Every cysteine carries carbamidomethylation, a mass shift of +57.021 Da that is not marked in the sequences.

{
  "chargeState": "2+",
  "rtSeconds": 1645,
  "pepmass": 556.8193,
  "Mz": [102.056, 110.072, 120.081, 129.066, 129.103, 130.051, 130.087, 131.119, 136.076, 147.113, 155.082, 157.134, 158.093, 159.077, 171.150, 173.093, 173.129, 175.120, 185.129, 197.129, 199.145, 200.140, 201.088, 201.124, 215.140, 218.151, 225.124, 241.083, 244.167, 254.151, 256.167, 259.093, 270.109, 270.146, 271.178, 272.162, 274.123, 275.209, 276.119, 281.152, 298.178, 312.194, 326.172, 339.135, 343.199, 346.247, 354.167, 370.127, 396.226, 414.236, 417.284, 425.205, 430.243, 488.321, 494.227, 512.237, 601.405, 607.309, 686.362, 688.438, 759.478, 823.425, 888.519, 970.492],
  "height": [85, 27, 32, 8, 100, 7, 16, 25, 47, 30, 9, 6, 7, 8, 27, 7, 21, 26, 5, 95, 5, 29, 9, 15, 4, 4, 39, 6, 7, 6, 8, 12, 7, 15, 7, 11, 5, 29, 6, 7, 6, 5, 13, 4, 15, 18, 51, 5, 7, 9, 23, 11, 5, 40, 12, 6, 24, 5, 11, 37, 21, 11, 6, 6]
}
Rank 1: (pyro)-QLEASLAAAKK (firm)
PTMs: cyclisation to pyroglutamate on the N-terminus
Theoretical neutral mass: 1111.6237 Da
Backbone bonds with an ion: 9 of 10
Species: Homo sapiens
Observed mass: 1111.624 Da
Stretches of unproven order: Q1-L2
Peak identities: 129.103: y1-H2O, 197.129: a2, 102.056: imm E, 354.167: b3, 488.321: y5, 225.124: b2, 688.438: y7, 147.113: y1, 275.209: y2, 200.140: internal AK, 601.405: y6, 417.284: y4, 173.129: internal SL-CO, 759.478: y8, 346.247: y3, 130.087: y1-NH3, 343.199: internal ASLA, 201.124: internal SL, 326.172: a3, 494.227: b5-H2O, 272.162: internal ASL, 425.205: b4, 201.088: internal EA, 256.167: internal LAA, 159.077: internal AS, 173.093: internal EA-CO, 271.178: internal AAK, 157.134: internal LA-CO, 254.151: internal ASL-H2O, 512.237: b5, 888.519: y9, 185.129: internal LA, 607.309: b6-H2O

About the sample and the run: The sample material stems from Homo sapiens. Conditions of this sample: clinical group: histologically normal; time: adult; material: B cells; extract: basic reversed-phase peptide fractionation; method: basic reversed-phase fractionation, LTQ Orbitrap Velos; fraction: 31. MS2 fragmentation method: HCD.